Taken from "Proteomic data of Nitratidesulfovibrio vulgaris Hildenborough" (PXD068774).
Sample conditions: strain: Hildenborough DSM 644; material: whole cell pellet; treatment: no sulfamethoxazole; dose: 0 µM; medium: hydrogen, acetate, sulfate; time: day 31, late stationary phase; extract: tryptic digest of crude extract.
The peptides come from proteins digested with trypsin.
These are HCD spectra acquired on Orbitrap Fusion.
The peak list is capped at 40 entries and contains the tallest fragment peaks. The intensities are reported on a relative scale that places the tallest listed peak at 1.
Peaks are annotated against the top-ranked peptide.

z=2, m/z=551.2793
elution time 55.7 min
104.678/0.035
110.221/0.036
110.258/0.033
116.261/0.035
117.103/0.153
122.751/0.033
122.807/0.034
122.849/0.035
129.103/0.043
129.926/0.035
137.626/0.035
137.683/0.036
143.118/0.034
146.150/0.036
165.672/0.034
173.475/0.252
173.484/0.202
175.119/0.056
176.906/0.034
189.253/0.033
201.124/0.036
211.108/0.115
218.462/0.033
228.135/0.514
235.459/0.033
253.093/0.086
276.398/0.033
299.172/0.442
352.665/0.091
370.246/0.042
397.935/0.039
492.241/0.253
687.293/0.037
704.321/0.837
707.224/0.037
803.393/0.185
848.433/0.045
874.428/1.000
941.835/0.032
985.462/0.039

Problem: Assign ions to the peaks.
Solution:
| m/z | ion |
|---|---|
| 175.12 | y1 +R |
| 492.24 | y3 +MW |
| 704.32 | y5 +PD |
| 352.67 | y5++ |
| 803.39 | y6 +V |
| 874.43 | y7 +A |
| 228.14 | b2 +VQ |
| 299.17 | b3 +A |
| 687.29 | y5-NH3 |
| 985.46 | y8-NH3 |
| 211.11 | b2-NH3 |

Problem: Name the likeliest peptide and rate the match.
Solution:
1) VQAVPDMWR	99%

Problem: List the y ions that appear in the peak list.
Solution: y1, y3, y5, y6 and y7.

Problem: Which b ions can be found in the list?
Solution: b2 and b3.

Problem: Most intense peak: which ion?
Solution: The peak at m/z 874.428 is assigned to y7, which represents the last 7 residues (AVPDMWR), charge 1+.